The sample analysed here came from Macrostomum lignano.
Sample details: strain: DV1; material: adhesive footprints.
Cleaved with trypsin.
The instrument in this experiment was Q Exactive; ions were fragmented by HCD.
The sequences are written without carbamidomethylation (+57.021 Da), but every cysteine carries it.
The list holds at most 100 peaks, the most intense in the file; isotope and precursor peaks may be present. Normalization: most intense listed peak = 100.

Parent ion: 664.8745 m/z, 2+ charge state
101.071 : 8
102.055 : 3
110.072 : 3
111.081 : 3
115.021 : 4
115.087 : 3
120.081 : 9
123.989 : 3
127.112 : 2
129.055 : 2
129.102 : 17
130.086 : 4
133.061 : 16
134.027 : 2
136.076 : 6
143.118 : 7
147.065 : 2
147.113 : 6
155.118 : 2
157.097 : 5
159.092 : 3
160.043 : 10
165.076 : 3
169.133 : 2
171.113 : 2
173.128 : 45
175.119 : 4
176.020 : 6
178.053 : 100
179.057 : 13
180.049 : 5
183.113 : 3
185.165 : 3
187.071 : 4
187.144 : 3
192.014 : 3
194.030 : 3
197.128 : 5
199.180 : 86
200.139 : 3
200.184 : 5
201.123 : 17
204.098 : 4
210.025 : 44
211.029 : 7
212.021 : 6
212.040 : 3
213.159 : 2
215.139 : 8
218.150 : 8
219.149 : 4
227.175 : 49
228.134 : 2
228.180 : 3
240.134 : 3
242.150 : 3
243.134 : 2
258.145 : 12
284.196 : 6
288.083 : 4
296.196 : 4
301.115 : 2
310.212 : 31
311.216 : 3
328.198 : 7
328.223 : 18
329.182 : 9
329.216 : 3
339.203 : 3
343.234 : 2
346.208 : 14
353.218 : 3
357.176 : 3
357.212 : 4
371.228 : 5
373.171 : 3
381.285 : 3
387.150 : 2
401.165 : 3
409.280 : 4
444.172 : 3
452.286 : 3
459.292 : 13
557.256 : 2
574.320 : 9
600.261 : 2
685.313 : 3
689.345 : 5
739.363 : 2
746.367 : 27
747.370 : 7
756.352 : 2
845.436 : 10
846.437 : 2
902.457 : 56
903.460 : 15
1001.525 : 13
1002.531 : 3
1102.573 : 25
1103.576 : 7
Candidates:
- IITVGVGDDIQAK: near certain, 99%
Modified residues: none
Elemental formula: C58H101N15O20
Theoretical neutral mass: 1327.7347 Da
Intensity explained: 58%
Bond coverage: 11 of 12
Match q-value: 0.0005
Observed mass: 1327.734 Da
Order not shown by the fragments: none
Peak assignments: y1 = 147.11 | y2 = 218.15 | y3 = 346.21 | y4 = 459.29 | y5 = 574.32 | y6 = 689.35 | y7 = 746.37 | y8 = 845.44 | y9 = 902.46 | y10 = 1001.53 | y11 = 1102.57 | b2 = 227.18 | b3 = 328.22 | y1-H2O = 129.10 | y1-NH3 = 130.09 | y2-H2O = 200.14 | y2-NH3 = 201.12 | y3-H2O = 328.20 | y3-NH3 = 329.18 | b3-H2O = 310.21 | b4-H2O = 409.28 | a2 = 199.18 | internal VG = 157.10 | internal IT-CO = 187.14 | internal IT-H2O = 197.13 | internal IT = 215.14 | internal TVG-H2O = 240.13 | internal IQ = 242.15 | internal TVG = 258.15 | internal GDD = 288.08 | internal DIQ = 357.18 | internal TVGV = 357.21 | internal ITVG = 371.23 | internal VGDD = 387.15 | internal GDDI = 401.17 | imm Q = 101.07 | a2 isotope = 200.18 | b2 isotope = 228.18 | b3-H2O isotope = 311.22 | y7 isotope = 747.37 | y8 isotope = 846.44 | y9 isotope = 903.46 | y10 isotope = 1002.53 | y11 isotope = 1103.58